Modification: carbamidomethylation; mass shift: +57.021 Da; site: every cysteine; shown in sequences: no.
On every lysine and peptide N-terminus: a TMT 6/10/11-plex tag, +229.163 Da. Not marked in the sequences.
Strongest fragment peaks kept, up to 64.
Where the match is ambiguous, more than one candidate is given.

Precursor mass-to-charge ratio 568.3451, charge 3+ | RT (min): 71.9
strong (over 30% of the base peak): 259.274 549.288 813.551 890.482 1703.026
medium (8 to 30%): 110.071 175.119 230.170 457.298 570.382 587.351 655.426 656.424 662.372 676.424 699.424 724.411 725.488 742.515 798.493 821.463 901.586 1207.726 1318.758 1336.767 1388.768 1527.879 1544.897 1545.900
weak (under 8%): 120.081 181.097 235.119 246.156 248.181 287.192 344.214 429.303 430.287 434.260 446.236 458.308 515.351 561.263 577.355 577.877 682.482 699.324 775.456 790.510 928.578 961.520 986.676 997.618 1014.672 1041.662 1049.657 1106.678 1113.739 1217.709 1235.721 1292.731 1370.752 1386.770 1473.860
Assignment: GFDLLDAPIKR
Confidence: high
Mods: only the fixed ones
Elemental formula: C73[13C]8H133N17[15N]2O20
Calculated mass: 1702.0183 Da
Precursor error: -2.9 ppm
Explained intensity: 44%
Bond coverage: 8 of 10
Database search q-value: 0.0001
Order not shown by the fragments: P8-K10
Peak identities: Imm-F at 120.081; y1 at 175.119; cleaved tag at 230.170; b1 at 287.192; b2 at 434.260; y2-NH3 at 515.351; b3 at 549.288; y8++ at 577.877; b4 at 662.372; y4-NH3 at 725.488; y4 at 742.515; b5 at 775.456; y5 at 813.551; b6 at 890.482; y6 at 928.578; b7 at 961.520; y7 at 1041.662; p at 1703.026

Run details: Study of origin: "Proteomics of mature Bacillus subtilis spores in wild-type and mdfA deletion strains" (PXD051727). Derived from Bacillus subtilis PY79. The sample: strain: PY79; material: mature spores; extract: high pH reversed-phase peptide fraction; fraction: 6. Digestion was done with trypsin. Spectrometer: Orbitrap Fusion.